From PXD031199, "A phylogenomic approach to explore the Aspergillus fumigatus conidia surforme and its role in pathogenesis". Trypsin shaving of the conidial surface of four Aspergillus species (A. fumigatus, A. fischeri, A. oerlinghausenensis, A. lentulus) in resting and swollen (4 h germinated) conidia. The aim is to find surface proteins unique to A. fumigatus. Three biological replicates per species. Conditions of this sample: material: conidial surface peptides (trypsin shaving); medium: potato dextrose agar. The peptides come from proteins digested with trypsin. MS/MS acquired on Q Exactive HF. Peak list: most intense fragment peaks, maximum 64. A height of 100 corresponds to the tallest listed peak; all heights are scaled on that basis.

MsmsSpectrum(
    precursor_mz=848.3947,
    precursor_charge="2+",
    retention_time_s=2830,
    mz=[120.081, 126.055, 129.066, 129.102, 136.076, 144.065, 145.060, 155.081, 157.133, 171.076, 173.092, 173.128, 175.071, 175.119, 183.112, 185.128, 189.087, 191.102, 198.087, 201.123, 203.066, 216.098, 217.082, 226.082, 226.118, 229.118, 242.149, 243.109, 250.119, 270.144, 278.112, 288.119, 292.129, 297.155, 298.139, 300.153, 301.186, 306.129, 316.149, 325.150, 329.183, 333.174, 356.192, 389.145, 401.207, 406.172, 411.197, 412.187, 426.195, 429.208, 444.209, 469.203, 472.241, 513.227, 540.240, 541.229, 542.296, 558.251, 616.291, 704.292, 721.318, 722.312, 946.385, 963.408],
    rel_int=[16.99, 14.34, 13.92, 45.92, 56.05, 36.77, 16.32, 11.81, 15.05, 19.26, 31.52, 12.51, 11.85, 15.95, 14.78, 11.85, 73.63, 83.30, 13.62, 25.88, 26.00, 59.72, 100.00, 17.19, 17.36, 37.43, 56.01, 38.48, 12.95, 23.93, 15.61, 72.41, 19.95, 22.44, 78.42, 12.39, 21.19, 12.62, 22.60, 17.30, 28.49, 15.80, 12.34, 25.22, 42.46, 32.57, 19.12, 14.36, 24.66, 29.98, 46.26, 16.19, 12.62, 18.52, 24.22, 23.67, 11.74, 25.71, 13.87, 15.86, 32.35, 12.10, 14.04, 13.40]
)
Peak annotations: y2 +TA at 191.102; y3 +D at 306.129; b2 +DS at 203.066; b3 +L at 316.149; b4 +Q at 444.209; b5 +N at 558.251; b6 +Y at 721.318; b9 +QGG at 963.408; y2-H2O at 173.092; y3-H2O at 288.119; y4-H2O at 401.207; y5-H2O at 472.241; y7-H2O at 616.291; b3-H2O at 298.139; b4-H2O at 426.195; b5-H2O at 540.240; b5-NH3 at 541.229; b6-NH3 at 704.292; b9-NH3 at 946.385; a2 at 175.071; int SGA-H2O at 198.087; int SGA at 216.098; int GAI at 242.149; int QGG at 243.109; int AID at 300.153; int SLQ at 329.183; int LQN at 356.192; int QNY at 406.172; immonium Y at 136.076
Assignment: DSLQNYQGGVSGAIDTA (0.99)
Modified residues: none; Molecular formula: C70H110N20O29; Monoisotopic mass: 1694.7748 Da; Explained intensity: 54%; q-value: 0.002; Protein: Hydrophobic surface binding protein A (NFIA_004090, A1DK14); Neutral mass: 1694.775 Da; Cleavage: one end was not made by the enzyme